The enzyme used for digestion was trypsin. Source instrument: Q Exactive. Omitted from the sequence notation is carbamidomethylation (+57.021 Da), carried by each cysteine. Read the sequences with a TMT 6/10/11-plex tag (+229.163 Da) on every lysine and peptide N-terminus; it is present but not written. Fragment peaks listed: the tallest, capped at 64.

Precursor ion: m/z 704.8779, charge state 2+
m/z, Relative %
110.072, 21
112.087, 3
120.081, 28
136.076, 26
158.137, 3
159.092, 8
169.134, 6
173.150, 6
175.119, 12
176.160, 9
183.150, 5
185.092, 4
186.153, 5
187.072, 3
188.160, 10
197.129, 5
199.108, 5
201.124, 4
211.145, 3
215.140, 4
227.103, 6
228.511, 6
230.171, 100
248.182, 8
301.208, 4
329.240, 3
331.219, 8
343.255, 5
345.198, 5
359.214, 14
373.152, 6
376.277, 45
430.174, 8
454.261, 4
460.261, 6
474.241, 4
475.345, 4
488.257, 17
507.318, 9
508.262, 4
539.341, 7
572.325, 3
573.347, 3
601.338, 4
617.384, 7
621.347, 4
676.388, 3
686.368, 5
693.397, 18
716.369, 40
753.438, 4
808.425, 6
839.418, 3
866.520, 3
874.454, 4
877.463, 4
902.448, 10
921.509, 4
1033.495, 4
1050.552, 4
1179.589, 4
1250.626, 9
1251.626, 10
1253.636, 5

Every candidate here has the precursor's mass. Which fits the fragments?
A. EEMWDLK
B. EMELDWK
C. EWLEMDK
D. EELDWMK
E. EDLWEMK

D, EELDWMK.

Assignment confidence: 0.99
Identified fragments: imm W at 159.09, intact tag at 230.17, a1 at 331.22, b1 at 359.21, y1 at 376.28, a2 at 460.26, b2 at 488.26, y2 at 507.32, a3 at 573.35, b3 at 601.34, y3 at 693.40, b4 at 716.37, y4 at 808.43, a5 at 874.45, b5 at 902.45, y5 at 921.51, b6 at 1033.50, y6 at 1050.55